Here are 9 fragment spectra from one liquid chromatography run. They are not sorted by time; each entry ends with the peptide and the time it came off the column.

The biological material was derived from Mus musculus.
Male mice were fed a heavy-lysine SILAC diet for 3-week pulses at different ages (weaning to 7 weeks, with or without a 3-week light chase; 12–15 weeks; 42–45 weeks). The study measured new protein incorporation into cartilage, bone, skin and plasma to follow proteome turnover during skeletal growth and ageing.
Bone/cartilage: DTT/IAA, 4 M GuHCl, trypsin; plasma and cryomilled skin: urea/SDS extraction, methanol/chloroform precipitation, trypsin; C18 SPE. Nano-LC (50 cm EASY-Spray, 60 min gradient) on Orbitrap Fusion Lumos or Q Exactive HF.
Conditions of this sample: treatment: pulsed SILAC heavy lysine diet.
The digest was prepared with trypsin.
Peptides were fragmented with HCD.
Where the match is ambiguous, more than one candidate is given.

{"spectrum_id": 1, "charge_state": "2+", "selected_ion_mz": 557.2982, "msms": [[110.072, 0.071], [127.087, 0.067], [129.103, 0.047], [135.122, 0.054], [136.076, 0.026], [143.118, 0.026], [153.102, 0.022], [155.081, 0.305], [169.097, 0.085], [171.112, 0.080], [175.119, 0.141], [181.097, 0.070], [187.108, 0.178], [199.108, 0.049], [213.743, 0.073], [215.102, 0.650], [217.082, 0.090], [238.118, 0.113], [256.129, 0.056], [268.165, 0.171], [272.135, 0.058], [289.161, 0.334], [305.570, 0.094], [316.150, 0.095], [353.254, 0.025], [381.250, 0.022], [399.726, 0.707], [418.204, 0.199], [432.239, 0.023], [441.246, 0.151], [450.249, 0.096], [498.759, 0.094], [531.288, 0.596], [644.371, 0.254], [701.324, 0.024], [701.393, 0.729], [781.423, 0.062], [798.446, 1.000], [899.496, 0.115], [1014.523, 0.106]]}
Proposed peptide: VDTPGIIENR
Confidence: confident, 99%
Fragment matches:
175.12: y1
289.16: y2
418.20: y3
531.29: y4
644.37: y5
701.39: y6
798.45: y7
399.73: y7++
899.50: y8
450.25: y8++
1014.52: y9
215.10: b2
316.15: b3
272.14: y2-NH3
781.42: y7-NH3
441.25: y8-H2O++
498.76: y9-H2O++
187.11: a2
127.09: int PG-CO
143.12: int GI-CO
155.08: int PG
171.11: int GI
181.10: int TP-H2O
199.11: int TP
217.08: int DT
238.12: int TPG-H2O
256.13: int TPG
268.17: int PGI
381.25: int PGII
Eluted at 35.8 min

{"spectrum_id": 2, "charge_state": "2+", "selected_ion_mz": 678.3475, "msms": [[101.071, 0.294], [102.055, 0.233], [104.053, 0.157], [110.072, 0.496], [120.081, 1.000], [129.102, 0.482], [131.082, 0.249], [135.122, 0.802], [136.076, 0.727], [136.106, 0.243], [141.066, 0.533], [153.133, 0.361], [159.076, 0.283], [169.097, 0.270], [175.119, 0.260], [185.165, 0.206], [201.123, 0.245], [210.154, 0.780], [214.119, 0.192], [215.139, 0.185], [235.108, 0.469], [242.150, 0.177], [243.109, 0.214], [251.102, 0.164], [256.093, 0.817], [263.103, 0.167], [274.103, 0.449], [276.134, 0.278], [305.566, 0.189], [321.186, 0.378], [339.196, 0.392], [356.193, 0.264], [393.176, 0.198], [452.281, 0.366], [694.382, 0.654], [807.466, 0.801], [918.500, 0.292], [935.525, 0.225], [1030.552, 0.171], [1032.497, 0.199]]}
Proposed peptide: GTDFQLNQLEGK[Label:13C(6)]
Confidence: confident, 99%
Fragment matches:
153.13: y1
210.15: y2
339.20: y3
452.28: y4
694.38: y6
807.47: y7
935.53: y8
159.08: b2
274.10: b3
135.12: y1-H2O
136.11: y1-NH3
321.19: y3-H2O
918.50: y8-NH3
141.07: b2-H2O
256.09: b3-H2O
131.08: a2
235.11: int DF-CO
242.15: int QL
243.11: int NQ
263.10: int DF
276.13: int FQ
356.19: int QLN
101.07: imm. Q
102.06: imm. E
120.08: imm. F
Eluted at 44.0 min

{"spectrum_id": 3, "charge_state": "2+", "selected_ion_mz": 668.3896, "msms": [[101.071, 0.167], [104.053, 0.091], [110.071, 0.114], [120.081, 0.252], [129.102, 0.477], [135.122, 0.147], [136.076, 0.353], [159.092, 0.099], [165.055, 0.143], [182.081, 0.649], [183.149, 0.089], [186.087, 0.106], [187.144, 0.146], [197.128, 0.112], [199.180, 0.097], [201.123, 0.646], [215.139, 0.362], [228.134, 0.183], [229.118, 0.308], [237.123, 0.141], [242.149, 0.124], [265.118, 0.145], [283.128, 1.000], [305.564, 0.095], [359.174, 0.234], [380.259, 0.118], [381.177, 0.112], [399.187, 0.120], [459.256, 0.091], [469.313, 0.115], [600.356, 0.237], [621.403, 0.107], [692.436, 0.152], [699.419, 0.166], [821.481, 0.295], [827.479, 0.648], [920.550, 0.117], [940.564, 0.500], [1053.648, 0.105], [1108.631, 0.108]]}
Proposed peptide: KIVGAMVQIITY
Confidence: confident, 99%
Fragment matches:
182.08: y1
283.13: y2
469.31: b5
600.36: b6
699.42: b7
827.48: b8
940.56: b9
1053.65: b10
265.12: y2-H2O
187.14: int IT-CO
197.13: int IT-H2O
215.14: int IT
228.13: int VQ
242.15: int QI
359.17: int MVQ
101.07: imm. Q
104.05: imm. M
136.08: imm. Y
Eluted at 54.0 min

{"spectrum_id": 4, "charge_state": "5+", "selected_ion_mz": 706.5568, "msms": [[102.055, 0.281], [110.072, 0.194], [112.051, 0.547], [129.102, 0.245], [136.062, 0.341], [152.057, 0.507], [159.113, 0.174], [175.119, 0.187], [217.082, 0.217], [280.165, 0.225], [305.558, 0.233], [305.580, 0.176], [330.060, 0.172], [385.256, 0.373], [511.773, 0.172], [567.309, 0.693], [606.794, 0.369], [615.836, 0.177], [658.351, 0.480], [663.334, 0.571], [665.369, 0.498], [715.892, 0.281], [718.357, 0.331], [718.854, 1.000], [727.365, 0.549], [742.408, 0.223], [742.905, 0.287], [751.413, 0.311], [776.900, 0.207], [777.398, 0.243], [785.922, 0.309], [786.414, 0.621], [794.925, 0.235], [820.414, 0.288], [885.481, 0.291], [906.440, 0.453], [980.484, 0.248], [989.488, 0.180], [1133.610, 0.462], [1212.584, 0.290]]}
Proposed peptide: KPPVFDQHLAPVTASEGDSVQLSCHVQGSEPIR
Confidence: confident, 99%
Fragment matches:
175.12: y1
385.26: y3
658.35: y6
786.41: y7
885.48: y8
511.77: y9++
1212.58: y11
606.79: y11++
663.33: y12++
727.37: y13++
776.90: y14++
820.41: y15++
906.44: y17++
1133.61: b10
567.31: b10++
615.84: b11++
665.37: b12++
715.89: b13++
751.41: b14++
794.93: b15++
718.36: y13-H2O++
718.85: y13-NH3++
742.41: b14-H2O++
742.91: b14-NH3++
785.92: b15-H2O++
980.48: b19-NH3++
217.08: int SE
102.06: imm. E
110.07: imm. H
777.40: y14++ M+1
Eluted at 93.6 min

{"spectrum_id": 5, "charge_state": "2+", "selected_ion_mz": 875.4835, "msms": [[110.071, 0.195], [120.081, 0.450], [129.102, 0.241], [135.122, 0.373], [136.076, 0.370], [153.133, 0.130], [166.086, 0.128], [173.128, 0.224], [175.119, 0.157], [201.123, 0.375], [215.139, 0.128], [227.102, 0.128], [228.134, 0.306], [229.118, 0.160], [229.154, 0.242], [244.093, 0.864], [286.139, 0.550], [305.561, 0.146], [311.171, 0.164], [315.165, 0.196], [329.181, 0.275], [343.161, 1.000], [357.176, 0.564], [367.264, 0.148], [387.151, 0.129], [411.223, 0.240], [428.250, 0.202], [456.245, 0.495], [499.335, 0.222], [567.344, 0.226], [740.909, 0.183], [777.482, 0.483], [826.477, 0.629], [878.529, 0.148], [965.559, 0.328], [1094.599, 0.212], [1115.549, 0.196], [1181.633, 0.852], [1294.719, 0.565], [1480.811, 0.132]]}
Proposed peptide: IDGAVISESTPIAETIK[Label:13C(6)]
Confidence: confident, 99%
Fragment matches:
153.13: y1
367.26: y3
567.34: y5
777.48: y7
878.53: y8
965.56: y9
1094.60: y10
1181.63: y11
1294.72: y12
229.12: b2
286.14: b3
357.18: b4
456.25: b5
135.12: y1-H2O
201.12: a2
329.18: a4
428.25: a5
215.14: int TI
228.13: int GAV
244.09: int DGA
343.16: int DGAV
411.22: int PIAE
Eluted at 50.7 min

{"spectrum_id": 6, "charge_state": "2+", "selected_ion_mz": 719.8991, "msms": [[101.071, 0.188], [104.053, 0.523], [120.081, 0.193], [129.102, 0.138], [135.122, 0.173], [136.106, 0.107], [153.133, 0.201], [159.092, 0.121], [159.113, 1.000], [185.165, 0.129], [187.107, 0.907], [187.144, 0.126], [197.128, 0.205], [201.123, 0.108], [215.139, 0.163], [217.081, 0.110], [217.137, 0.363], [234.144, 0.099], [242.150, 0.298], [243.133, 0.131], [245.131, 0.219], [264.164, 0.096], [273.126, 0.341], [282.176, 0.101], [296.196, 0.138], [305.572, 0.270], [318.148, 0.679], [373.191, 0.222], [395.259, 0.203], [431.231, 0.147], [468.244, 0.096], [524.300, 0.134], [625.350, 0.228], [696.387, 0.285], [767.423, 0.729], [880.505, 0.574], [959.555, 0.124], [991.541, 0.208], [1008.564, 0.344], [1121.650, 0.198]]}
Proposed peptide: SVMLQIAATELEK[Label:13C(6)]
Confidence: confident, 99%
Fragment matches:
153.13: y1
282.18: y2
395.26: y3
524.30: y4
625.35: y5
696.39: y6
767.42: y7
880.51: y8
1008.56: y9
1121.65: y10
187.11: b2
318.15: b3
431.23: b4
135.12: y1-H2O
136.11: y1-NH3
264.16: y2-H2O
991.54: y9-NH3
159.11: a2
215.14: int EL-CO
217.14: int ML-CO
242.15: int LQ
243.13: int EL
245.13: int ML
373.19: int MLQ
101.07: imm. Q
104.05: imm. M
Eluted at 53.9 min

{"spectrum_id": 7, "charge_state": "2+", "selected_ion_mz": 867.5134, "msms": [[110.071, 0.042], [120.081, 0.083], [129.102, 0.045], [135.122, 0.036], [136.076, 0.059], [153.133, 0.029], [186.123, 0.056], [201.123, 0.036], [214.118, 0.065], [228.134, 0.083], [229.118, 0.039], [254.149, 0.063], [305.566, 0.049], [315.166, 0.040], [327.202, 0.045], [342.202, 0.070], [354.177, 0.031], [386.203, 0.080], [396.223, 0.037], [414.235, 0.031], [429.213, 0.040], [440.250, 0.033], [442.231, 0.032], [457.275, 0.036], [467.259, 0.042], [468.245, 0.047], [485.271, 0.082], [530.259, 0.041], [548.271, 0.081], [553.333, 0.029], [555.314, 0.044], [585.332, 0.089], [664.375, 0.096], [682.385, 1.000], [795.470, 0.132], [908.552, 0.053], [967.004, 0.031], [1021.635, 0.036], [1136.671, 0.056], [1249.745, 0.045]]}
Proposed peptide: ASINVLDLIIPPSFTK[Label:13C(6)]
Confidence: confident, 99%
Fragment matches:
153.13: y1
585.33: y5
682.39: y6
795.47: y7
908.55: y8
1021.64: y9
1136.67: y10
1249.75: y11
386.20: b4
485.27: b5
135.12: y1-H2O
664.38: y6-H2O
254.15: b3-H2O
467.26: b5-H2O
468.25: b5-NH3
457.28: a5
186.12: int NV-CO
201.12: int SI
214.12: int NV
228.13: int IN
229.12: int LD
315.17: int SIN
327.20: int INV
342.20: int LDL
414.24: int SINV
429.21: int PPSF
442.23: int NVLD
530.26: int PPSFT
120.08: imm. F
Eluted at 74.7 min

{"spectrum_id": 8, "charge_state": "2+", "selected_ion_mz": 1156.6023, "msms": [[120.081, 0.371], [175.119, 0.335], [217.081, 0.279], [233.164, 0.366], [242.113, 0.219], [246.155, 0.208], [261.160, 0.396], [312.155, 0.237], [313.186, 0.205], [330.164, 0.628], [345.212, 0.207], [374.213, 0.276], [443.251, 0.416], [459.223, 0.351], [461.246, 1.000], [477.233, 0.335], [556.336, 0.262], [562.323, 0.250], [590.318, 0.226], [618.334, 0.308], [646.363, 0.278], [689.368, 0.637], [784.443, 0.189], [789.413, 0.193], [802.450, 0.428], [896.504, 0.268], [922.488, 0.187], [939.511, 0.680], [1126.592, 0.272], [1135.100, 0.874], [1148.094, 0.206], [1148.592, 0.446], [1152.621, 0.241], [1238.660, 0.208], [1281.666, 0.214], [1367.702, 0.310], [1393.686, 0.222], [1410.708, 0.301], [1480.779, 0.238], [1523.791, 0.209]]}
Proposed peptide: FLSELAQLEENVHLAR[Deamidated]SQAR
Confidence: probable, 90%
Fragment matches:
175.12: y1
246.16: y2
374.21: y3
461.25: y4
618.33: y5
689.37: y6
802.45: y7
939.51: y8
1152.62: y10
1281.67: y11
1410.71: y12
1523.79: y13
261.16: b2
477.23: b4
590.32: b5
789.41: b7
784.44: y7-H2O
922.49: y8-NH3
1393.69: y12-NH3
459.22: b4-H2O
233.16: a2
562.32: a5
1148.09: p-NH3++
217.08: int SE
312.16: int LSE-H2O
313.19: int LAQ
330.16: int LSE
443.25: int LSEL
120.08: imm. F
1148.59: p-NH3++ M+1
Eluted at 58.1 min

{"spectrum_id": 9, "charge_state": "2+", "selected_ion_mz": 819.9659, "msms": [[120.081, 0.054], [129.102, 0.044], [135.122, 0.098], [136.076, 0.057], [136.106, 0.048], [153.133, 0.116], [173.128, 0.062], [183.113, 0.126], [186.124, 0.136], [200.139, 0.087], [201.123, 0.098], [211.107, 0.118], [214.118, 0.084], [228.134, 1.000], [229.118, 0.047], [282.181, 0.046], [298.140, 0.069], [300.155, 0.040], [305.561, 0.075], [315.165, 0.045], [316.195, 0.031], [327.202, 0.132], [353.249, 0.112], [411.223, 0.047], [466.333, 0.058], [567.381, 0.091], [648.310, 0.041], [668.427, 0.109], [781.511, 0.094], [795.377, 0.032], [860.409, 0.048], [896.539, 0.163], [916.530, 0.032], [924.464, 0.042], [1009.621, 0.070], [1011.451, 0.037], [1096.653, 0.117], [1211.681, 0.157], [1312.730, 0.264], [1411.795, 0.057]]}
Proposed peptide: INVTDSLDLTTLSIK[Label:13C(6)]
Confidence: confident, 99%
Fragment matches:
153.13: y1
353.25: y3
466.33: y4
567.38: y5
668.43: y6
781.51: y7
896.54: y8
1009.62: y9
1096.65: y10
1211.68: y11
1312.73: y12
1411.80: y13
228.13: b2
327.20: b3
135.12: y1-H2O
136.11: y1-NH3
211.11: b2-NH3
411.22: b4-NH3
200.14: a2
173.13: int VT-CO
183.11: int VT-H2O
186.12: int NV-CO
201.12: int VT
214.12: int NV
229.12: int LD
315.17: int NVT
Eluted at 61.0 min